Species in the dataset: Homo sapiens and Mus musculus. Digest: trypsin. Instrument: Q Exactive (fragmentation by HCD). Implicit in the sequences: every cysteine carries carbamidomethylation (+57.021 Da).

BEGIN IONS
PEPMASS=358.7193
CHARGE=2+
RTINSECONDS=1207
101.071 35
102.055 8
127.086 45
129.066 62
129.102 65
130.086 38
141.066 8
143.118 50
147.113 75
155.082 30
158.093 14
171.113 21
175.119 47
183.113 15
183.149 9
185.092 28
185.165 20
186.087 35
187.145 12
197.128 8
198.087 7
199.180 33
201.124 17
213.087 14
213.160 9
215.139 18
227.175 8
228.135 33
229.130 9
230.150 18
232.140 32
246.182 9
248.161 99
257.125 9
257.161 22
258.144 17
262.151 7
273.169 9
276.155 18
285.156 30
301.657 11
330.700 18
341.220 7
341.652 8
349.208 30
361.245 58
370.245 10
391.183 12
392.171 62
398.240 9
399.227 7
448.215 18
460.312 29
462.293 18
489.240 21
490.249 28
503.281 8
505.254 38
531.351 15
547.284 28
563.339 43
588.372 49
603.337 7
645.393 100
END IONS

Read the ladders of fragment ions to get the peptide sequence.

The neutral mass of the precursor (m/z 358.7193, 2+) is 715.424 Da.

With water plus a proton (19.018) as the starting point, the y ladder from the C-terminus reads:
y1 147.113: +128.095 = K
y2 248.161: +101.048 = T
y3 361.245: +113.084 = L/I
y4 460.312: +99.067 = V
y5 531.351: +71.039 = A
y6 588.372: +57.021 = G
y7 645.393: +57.021 = G
From the last y ion to the intact peptide (MH+): 71.04 = A

b fragments, read from the N-terminus, starting with one proton (1.007):
b? 129.066: +128.059 = a mass that would fit Q, or A + G
b? 186.087: +57.021 = G
b? 257.125: +71.038 = A

Peptide: AGGAVLTK | calculated mass: 715.423 Da. The masses do not tell L from I, so that choice is not read from the ladders.

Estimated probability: 99%
Peak labels:
a2+: 101.071
b2+: 129.066
y1-H2O+: 129.102
y1-NH3+: 130.086
y1+: 147.113
a3+: 158.093
b3+: 186.087
internal GAV: 228.135
a4+: 229.130
y2-H2O+: 230.150
y2+: 248.161
b4+: 257.125
internal GGAV: 285.156
internal GAVL: 341.220
y3+: 361.245
y4+: 460.312
y5+: 531.351
y6+: 588.372
y7+: 645.393